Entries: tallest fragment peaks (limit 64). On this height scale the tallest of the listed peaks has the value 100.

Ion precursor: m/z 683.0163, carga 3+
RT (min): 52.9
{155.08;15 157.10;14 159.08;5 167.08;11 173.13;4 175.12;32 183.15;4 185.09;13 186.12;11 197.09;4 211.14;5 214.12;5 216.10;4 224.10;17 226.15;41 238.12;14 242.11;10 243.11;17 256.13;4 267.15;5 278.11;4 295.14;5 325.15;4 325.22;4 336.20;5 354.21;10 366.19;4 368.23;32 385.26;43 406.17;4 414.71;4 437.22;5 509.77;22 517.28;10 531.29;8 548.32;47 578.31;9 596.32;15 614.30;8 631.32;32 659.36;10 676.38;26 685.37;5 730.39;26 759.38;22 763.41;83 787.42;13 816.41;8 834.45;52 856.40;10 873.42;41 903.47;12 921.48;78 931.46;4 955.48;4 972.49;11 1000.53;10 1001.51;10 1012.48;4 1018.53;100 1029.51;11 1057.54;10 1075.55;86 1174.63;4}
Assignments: y1 at 175.12, y3 at 385.26, y4 at 548.32, y5 at 676.38, y6 at 763.41, y7 at 834.45, y8 at 921.48, y9 at 1018.53, y9^2 at 509.77, y10 at 1075.55, y11 at 1174.63, b3 at 243.11, b6 at 596.32, b7 at 759.38, b8 at 873.42, b8^2 at 437.22, b9 at 972.49, b10 at 1029.51, y3-NH3 at 368.23, y4-NH3 at 531.29, y8-H2O at 903.47, y9-NH3 at 1001.51, y10-H2O at 1057.54, b6-H2O at 578.31, b8-NH3 at 856.40, b10-NH3 at 1012.48, int. GP at 155.08, int. VG at 157.10, int. SA at 159.08, int. PS-H2O at 167.08, int. PL-CO at 183.15, int. PS at 185.09, int. NV-CO at 186.12, int. PL at 211.14, int. NV at 214.12, int. SQ at 216.10, int. GPS-H2O at 224.10, int. PK at 226.15, int. PSA-H2O at 238.12, int. GPS at 242.11, int. PSA at 256.13, int. YN at 278.11, int. QPK at 354.21, int. QYN at 406.17, int. PKQY at 517.28, int. PKQYN at 631.32, int. PKQYNV at 730.39
Putative peptide: GGQPKQYNVGPSASQYPLR
Conf.: very strong
Mods: none
Formula: C90H139N27O28
Calculated mass: 2046.0283 Da
Mass error: -0.6 ppm
Share of listed intensity explained: 91%
Backbone bonds with an ion: 13 of 18
Protein's organism: Equus caballus
Order not fixed by the main ion series: G1-Q3, P4-Q6, P17-L18

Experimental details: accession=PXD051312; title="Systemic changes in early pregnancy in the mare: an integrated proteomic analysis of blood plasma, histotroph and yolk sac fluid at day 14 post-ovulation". Species of origin: Equus caballus. Enzymatic digestion was performed using trypsin. Fragmented using HCD.